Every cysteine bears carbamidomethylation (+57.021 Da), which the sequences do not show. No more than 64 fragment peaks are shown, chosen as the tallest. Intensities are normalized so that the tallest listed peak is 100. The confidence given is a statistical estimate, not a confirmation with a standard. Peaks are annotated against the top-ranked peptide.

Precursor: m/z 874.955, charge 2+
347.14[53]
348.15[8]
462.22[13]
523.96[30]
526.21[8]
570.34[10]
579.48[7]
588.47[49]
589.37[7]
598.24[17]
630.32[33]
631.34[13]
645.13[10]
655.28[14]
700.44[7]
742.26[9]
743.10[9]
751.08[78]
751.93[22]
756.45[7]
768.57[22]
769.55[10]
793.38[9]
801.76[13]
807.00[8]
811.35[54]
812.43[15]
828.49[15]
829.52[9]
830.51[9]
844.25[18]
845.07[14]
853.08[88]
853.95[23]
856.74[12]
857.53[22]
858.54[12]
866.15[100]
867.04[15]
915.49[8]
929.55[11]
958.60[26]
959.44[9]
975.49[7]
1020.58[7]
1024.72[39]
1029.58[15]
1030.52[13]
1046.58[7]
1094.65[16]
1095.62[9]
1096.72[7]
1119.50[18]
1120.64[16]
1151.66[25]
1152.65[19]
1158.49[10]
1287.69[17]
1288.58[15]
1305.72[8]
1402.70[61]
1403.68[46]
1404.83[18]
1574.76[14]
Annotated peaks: {"y3": 347.14, "y4": 462.22, "y9++": 523.96, "y10-H2O++": 579.48, "y10++": 588.47, "y13++": 751.08, "b7-H2O": 756.45, "y7": 828.49, "y7 iso1": 829.52, "precursor-H2O++": 866.15, "y8": 975.49, "y9-NH3": 1029.58, "y9": 1046.58, "y10-NH3": 1158.49, "b11": 1287.69, "b11 iso1": 1288.58, "b12": 1402.70, "y12": 1403.68, "y12 iso1": 1404.83, "b14": 1574.76}
Top candidate: FTPVEEAFPLRDTAR
Est. probability: 99%
Chemical formula: C79H121N21O24
Matched intensity: 43%
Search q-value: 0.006
From protein: G domain-containing protein (Tb11.03.0660, Q387K3)
Residues: 50-64
Order not fixed by the main ion series: F1-T2, V4-E5, P9-R11, T13-A14

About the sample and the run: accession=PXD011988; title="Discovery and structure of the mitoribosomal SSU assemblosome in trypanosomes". The sample is from Trypanosoma brucei brucei TREU927. Sample conditions: strain: TREU927; material: affinity-purified mitoribosomal small subunit assembly intermediate. The enzyme used for digestion was trypsin. Which instrument? LTQ Orbitrap Elite. Fragment tolerance: 0.5 m/z.